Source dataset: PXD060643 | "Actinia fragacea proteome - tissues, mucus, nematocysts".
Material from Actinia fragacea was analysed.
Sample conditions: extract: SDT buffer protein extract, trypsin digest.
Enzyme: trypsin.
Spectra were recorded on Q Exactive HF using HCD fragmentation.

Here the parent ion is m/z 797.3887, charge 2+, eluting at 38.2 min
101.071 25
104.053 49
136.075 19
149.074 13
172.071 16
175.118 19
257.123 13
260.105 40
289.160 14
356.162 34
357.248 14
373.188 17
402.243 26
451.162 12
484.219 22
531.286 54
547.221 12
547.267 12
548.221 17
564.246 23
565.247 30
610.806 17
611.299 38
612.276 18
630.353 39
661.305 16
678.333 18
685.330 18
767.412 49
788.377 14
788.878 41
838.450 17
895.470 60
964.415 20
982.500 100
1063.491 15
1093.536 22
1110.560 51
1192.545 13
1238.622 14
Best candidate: [Gln->pyro-Glu]-QIMQQSGAHVELNR
Confidence: firm
Other possibilities: none
PTMs: cyclisation to pyroglutamate on the N-terminus; Error: -6.3 ppm; Intensity explained: 80%; Backbone bonds with an ion: 12 of 13; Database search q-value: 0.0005; Precursor neutral mass: 1592.763 Da; Residues the ladder does not order: Q1-I2
Annotated peaks:
immonium Q 101.07
immonium M 104.05
y1 175.12
QQ internal 257.12
MQ internal 260.11
y2 289.16
b3 356.16
IMQ internal 373.19
y3 402.24
b4 484.22
y4 531.29
y10-NH3^2 547.27
y11-H2O^2 610.81
y11-NH3^2 611.30
b5 612.28
y5 630.35
y12^2 685.33
y6 767.41
parent-H2O^2 788.38
parent-NH3^2 788.88
y7 838.45
y8 895.47
y9 982.50
b10 1063.49
y10-NH3 1093.54
y10 1110.56
b11 1192.55
y11 1238.62